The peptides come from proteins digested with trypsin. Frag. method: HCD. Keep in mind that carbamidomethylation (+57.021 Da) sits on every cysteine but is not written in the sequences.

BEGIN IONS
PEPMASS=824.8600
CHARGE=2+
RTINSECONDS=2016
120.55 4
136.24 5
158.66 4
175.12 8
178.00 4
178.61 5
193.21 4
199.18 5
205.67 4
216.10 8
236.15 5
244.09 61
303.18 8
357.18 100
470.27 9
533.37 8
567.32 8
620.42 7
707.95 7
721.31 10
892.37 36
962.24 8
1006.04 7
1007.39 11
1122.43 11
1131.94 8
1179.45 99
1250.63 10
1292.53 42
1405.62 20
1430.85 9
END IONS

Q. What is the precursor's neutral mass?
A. That works out to 1647.705 Da: (m/z − 1.00728) × 2.

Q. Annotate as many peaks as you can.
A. 357.18 (b(3)), 1179.45 (y(11)), 244.09 (b(2)), 1292.53 (y(12)), 892.37 (y(8)), 1405.62 (y(13)), 1122.43 (y(10)), 1007.39 (y(9)), 721.31 (y(6)), 470.27 (b(4)), 216.10 (a(2)), 175.12 (y(1)), 303.18 (y(2))

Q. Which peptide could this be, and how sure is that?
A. NELLGDDGNSSEN(deam)QR, fairly high, 85%; else NELLGDDGNSSENQ(deam)R, very low, 10%; else NELLGDDGN(deam)SSENQR, very low, 5%

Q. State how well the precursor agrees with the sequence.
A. The calculated m/z equals 824.8559; accordingly, the error equals +5.0 ppm.